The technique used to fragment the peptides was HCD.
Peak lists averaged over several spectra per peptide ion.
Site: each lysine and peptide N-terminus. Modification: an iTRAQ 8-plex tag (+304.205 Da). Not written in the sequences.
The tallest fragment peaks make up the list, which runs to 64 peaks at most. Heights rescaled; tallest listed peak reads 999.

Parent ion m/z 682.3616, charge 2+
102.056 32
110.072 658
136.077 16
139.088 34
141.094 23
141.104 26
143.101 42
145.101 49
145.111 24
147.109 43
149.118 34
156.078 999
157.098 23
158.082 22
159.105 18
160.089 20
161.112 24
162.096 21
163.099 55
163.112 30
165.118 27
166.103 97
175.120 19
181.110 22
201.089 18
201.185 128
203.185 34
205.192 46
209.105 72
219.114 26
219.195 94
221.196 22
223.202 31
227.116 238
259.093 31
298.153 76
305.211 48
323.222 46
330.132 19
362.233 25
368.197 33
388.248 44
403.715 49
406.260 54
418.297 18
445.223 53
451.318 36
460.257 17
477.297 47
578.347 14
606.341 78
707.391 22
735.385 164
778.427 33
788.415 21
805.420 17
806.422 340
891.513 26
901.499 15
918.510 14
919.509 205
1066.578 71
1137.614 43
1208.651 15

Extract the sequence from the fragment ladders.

For the precursor at m/z 682.3616 in charge state 2+, the neutral mass is 1362.709 Da.

The y series goes from the C-terminus, and its starting value is water plus a proton (19.018):
y1 156.078: +137.060 = H
y2 227.116: +71.038 = A
y3 298.153: +71.037 = A
y4 445.223: +147.070 = F
Subtracting the last y ion from MH+: 918.49 = an open gap

b series from the N-terminal end, starting value H+ (1.007):
b1 406.260: +405.253 = T with the terminal +304.21
b2 477.297: +71.037 = A
b3 606.341: +129.044 = E
b4 735.385: +129.044 = E
b5 806.422: +71.037 = A
b6 919.509: +113.087 = L/I
b7 1066.578: +147.069 = F
b8 1137.614: +71.036 = A
b9 1208.651: +71.037 = A
Subtract the last b ion from the whole peptide (MH+, less water): 137.05 = H

The peptide in the match is TAEEAIFAAH, at 1362.709 Da by calculation. These steps cannot tell L from I.

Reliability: secure, 99%
What each peak is: 156.078 -> y1 | 110.072 -> imm(H) | 806.422 -> b5 | 227.116 -> y2 | 919.509 -> b6 | 735.385 -> b4 | 606.341 -> b3 | 298.153 -> y3 | 209.105 -> y2-H2O | 1066.578 -> b7 | 406.260 -> b1 | 445.223 -> y4 | 305.211 -> intact tag | 477.297 -> b2 | 1137.614 -> b8 | 778.427 -> a5 | 102.056 -> imm(E) | 259.093 -> EE internal | 891.513 -> a6 | 219.114 -> FA internal | 707.391 -> a4 | 788.415 -> b5-H2O | 330.132 -> AEE internal | 201.089 -> AE internal | 1208.651 -> b9 | 901.499 -> b6-H2O | 578.347 -> a3